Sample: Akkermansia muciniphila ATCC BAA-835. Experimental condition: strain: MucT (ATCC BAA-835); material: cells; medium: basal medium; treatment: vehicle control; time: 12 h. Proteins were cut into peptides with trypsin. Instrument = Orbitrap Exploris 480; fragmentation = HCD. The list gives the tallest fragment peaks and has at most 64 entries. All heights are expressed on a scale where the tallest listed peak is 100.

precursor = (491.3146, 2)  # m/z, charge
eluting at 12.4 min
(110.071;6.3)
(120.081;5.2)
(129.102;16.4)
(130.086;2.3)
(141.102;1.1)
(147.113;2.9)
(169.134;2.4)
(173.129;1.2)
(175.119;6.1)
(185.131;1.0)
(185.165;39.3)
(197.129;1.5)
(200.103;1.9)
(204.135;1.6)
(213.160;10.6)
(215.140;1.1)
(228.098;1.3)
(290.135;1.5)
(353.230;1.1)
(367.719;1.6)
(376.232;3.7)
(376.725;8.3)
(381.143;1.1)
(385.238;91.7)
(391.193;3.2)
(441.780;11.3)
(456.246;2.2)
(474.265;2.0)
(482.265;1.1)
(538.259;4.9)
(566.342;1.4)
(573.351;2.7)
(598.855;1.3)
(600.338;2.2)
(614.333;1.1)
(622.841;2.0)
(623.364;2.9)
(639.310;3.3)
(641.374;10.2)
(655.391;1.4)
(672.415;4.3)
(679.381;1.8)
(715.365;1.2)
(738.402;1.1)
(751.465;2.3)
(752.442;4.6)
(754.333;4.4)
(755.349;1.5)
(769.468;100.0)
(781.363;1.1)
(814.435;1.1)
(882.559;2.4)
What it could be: {"VLPVRVNGK": "99%"}
Chemical formula: C44H80N14O11 | Share of listed intensity explained: 79% | Backbone bonds with an ion: 6 of 8 | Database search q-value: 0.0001 | Order not shown by the fragments: R5-N7
Explained peaks: 129.102 y1-H2O | 130.086 y1-NH3 | 147.113 y1 | 169.134 internal-PV-CO | 185.165 a2 | 197.129 internal-PV | 204.135 y2 | 213.160 b2 | 353.230 internal-PVR | 376.725 y7-NH3++ | 385.238 y7++ | 441.780 y8++ | 566.342 internal-PVRVN | 573.351 y5 | 623.364 internal-PVRVNG | 655.391 y6-NH3 | 672.415 y6 | 752.442 y7-NH3 | 769.468 y7 | 882.559 y8